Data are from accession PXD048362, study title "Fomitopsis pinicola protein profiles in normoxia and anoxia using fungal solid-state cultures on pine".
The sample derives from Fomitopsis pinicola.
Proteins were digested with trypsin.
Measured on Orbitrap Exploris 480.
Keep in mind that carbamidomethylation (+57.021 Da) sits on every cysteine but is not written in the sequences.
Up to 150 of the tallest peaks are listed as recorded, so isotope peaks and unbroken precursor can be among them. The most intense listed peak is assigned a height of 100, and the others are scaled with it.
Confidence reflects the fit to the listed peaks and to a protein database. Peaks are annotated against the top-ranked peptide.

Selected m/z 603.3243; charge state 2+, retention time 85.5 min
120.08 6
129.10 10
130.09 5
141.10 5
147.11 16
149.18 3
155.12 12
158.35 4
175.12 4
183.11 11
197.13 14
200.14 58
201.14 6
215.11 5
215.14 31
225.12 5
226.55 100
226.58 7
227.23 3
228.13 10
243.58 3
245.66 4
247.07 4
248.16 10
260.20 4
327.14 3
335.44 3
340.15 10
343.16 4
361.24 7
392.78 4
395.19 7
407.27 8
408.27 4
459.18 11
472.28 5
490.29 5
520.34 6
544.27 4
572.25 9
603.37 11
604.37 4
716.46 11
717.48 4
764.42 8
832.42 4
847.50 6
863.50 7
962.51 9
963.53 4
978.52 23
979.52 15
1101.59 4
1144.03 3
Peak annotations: 147.11: y1; 260.20: y2; 407.27: y3; 520.34: y4; 764.42: y6; 863.50: y7; 978.52: y8; 228.13: b2; 343.16: b3; 129.10: y1-H2O; 130.09: y1-NH3; 200.14: a2; 120.08: immonium F; 201.14: a2 13C; 408.27: y3 13C; 979.52: y8 13C
Best match: NIDVEDLFIK
Conf.: confident, 99%
Also possible: none
Formula: C55H88N12O18
Calculated mass: 1204.6340 Da
Error: +0.1 ppm
Cleavages seen: 7 of 9
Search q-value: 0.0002
Protein: Ribosomal protein L22 (FOMPIDRAFT_1021581, S8EQT1)
Location: 108-117
Neutral mass: 1204.634 Da